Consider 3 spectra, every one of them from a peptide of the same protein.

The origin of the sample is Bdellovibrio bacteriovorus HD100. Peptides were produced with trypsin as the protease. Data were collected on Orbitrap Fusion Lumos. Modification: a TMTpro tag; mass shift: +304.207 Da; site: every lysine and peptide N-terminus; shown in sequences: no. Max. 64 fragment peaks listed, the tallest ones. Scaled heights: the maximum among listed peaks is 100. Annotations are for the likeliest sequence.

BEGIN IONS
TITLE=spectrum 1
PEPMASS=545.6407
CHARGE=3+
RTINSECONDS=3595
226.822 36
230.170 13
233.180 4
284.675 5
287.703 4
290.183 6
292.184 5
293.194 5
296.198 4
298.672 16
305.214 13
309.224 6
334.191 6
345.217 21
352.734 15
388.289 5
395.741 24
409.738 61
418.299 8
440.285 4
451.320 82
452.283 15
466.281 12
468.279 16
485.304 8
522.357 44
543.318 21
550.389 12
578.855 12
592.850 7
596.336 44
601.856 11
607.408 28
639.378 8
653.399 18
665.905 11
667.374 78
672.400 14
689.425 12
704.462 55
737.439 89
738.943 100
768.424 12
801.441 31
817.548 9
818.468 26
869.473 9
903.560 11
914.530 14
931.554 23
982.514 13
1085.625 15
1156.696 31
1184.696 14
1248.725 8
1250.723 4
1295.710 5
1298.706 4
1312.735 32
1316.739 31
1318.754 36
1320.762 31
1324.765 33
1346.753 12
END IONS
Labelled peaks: 451.320 = y1; 522.357 = y2; 653.399 = y3; 768.424 = y4; 869.473 = y5; 468.279 = b1; 596.336 = b2; 667.374 = b3; 982.514 = b6; 440.285 = a1; 639.378 = a3; 305.214 = intact tag
Match: YQAVTDMAK
Reliability: 0.99
Competing matches: -
Further peaks fit a co-eluting peptide: LRDELPGVK, 3+, precursor 545.67. Ions: 550.389 = y2; 607.408 = y3; 689.425 = b3; 704.462 = y4; 817.548 = y5; 818.468 = b4; 931.554 = b5; 1085.625 = b7; 1184.696 = b8

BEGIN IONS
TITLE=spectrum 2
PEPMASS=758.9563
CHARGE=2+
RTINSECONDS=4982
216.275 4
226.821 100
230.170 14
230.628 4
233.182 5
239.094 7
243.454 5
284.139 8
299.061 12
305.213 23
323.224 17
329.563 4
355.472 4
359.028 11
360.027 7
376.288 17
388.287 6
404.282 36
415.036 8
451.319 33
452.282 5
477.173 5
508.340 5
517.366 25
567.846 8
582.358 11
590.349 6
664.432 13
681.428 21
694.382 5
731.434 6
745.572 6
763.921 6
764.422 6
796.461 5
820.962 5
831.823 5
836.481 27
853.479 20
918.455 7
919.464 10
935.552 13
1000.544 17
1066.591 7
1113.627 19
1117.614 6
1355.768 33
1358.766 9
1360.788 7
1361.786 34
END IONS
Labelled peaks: 451.319 = y1; 582.358 = y2; 681.428 = y3; 796.461 = y4; 853.479 = y5; 1000.544 = y6; 1113.627 = y7; 404.282 = b1; 517.366 = b2; 664.432 = b3; 836.481 = b5; 935.552 = b6; 1066.591 = b7; 376.288 = a1; 305.213 = intact tag
Match: VLFGDVMK
Reliability: 0.99
Competing matches: -

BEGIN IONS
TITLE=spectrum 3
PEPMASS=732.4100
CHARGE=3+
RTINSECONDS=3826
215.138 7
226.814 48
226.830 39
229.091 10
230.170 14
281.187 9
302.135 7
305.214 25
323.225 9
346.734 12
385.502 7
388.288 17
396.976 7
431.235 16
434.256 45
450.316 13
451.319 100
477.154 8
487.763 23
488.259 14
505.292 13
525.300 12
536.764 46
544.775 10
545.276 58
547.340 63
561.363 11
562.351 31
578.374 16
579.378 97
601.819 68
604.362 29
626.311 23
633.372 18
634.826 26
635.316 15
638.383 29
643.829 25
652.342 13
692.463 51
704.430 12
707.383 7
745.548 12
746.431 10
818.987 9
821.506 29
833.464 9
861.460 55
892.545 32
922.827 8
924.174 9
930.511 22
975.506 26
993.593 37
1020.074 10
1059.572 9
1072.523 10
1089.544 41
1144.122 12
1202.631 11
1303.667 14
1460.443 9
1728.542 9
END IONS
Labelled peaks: 451.319 = y1; 579.378 = y2; 692.463 = y3; 346.734 = y3^2+; 821.506 = y4; 892.545 = y5; 993.593 = y6; 434.256 = b1; 547.340 = b2; 604.362 = b3; 861.460 = b5; 975.506 = b6; 1089.544 = b7; 1202.631 = b8; 561.363 = y2-H2O; 562.351 = y2-NH3; 1072.523 = b7-NH3; 833.464 = a5; 215.138 = int LT; 229.091 = int NN; 302.135 = int TAE; 305.214 = intact tag
Match: EIGEQNNLTAEIQK
Reliability: 0.99
Competing matches: -

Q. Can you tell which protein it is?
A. S1 motif domain-containing protein (Bd0954, Q6MPA5).

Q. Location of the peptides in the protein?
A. EIGEQNNLTAEIQK (76-89), VLFGDVMK (370-377), YQAVTDMAK (572-580).

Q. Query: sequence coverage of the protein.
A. Residue count: 31 covered of 780 total (4%).